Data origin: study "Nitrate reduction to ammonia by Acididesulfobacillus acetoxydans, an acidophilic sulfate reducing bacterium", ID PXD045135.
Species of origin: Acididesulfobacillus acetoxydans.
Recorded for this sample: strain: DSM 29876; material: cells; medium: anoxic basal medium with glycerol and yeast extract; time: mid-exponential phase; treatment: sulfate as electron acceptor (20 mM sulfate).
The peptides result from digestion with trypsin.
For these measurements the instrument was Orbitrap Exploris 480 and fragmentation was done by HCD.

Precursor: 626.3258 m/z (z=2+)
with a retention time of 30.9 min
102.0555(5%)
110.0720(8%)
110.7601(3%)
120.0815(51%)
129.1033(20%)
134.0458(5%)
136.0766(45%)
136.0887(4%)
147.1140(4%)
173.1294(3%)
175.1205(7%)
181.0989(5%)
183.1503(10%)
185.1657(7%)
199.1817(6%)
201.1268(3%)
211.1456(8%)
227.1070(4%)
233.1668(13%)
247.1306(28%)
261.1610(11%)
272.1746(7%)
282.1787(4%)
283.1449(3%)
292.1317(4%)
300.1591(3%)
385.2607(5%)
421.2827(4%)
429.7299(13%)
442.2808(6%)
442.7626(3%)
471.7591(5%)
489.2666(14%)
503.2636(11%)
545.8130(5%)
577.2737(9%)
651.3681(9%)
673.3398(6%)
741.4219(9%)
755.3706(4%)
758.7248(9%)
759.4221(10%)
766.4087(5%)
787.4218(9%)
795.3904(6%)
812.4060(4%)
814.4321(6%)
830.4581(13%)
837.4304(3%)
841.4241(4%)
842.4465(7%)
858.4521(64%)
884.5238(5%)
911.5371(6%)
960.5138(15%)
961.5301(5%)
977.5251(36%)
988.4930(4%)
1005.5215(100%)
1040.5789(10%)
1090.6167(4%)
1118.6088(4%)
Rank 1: YQERPLAFLD [confident]
PTMs: none
Molecular formula: C58H86N14O17
Monoisotopic mass: 1250.6295 Da
Precursor mass error: +6.0 ppm
Intensity explained: 68%
Protein match: Carbon monoxide dehydrogenase (DEACI_1305, A0A8S0WZ83)
Residues: 177-186
Taxon: Acididesulfobacillus acetoxydans
Measured neutral mass: 1250.637 Da
Cleavage: one end was not made by the enzyme
Residues whose order the peaks leave open: Y1-Q2, E3-R4, P5-L6
What each peak is: [(134.0458, "y1"), (247.1306, "y2"), (960.5138, "y8"), (292.1317, "b2"), (577.2737, "b4"), (787.4218, "b6"), (858.4521, "b7"), (429.7299, "b7(2+)"), (1005.5215, "b8"), (503.2636, "b8(2+)"), (1118.6088, "b9"), (471.7591, "y8-H2O(2+)"), (841.4241, "b7-NH3"), (988.4930, "b8-NH3"), (759.4221, "a6"), (830.4581, "a7"), (977.5251, "a8"), (1090.6167, "a9"), (183.1503, "int PL-CO"), (211.1456, "int PL"), (233.1668, "int FL-CO"), (261.1610, "int FL"), (102.0555, "Imm-E"), (120.0815, "Imm-F"), (136.0766, "Imm-Y")]